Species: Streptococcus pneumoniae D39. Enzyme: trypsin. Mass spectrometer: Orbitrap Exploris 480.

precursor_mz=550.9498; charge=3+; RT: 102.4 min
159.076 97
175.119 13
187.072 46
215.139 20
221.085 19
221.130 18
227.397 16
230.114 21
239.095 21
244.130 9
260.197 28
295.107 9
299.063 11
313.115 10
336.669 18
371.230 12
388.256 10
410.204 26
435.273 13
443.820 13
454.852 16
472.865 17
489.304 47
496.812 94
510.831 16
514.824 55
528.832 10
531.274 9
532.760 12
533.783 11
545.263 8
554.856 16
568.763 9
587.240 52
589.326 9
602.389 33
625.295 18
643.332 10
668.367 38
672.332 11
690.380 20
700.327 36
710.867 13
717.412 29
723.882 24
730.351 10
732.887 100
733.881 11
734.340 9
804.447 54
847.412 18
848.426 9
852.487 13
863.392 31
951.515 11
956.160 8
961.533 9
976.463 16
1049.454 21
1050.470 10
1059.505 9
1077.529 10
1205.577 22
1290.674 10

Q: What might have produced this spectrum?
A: GEEDRIFSDLTQIK
Estimated confidence: very high
Could also be: none in contention

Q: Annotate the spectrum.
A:
  159.076 a2
  187.072 b2
  215.139 internal LT
  230.114 internal TQ
  260.197 y2
  371.230 y3-NH3
  388.256 y3
  489.304 y4
  587.240 b5
  602.389 y5
  668.367 y11²⁺
  672.332 a6
  700.327 b6
  717.412 y6
  723.882 y12-H2O²⁺
  732.887 y12²⁺
  804.447 y7
  951.515 y8
  1049.454 b9